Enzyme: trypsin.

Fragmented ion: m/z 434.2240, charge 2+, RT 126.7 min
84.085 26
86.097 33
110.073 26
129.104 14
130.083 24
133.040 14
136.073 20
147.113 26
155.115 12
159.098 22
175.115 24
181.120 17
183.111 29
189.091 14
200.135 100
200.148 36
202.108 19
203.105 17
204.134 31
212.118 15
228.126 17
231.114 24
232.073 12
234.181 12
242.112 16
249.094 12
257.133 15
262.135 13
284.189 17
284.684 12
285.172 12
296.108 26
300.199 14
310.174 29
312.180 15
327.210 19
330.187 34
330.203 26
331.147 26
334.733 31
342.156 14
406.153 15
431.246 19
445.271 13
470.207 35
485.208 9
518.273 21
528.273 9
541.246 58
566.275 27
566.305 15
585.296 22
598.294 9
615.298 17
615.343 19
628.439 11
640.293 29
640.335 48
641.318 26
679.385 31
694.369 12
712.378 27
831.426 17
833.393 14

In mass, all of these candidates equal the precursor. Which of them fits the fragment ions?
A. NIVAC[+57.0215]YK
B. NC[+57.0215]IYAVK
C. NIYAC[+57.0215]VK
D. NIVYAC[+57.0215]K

A, namely NIVAC[+57.0215]YK.

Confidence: confident
Peaks accounted for: 86.10: immonium L/I | 129.10: y1-H2O | 130.08: y1-NH3 | 133.04: immonium C(cam) | 136.07: immonium Y | 147.11: y1 | 200.14: a2 | 228.13: b2 | 310.17: y2 | 327.21: b3 | 331.15: int(VAC[+57.0215]) | 470.21: y3 | 541.25: y4 | 640.29: y5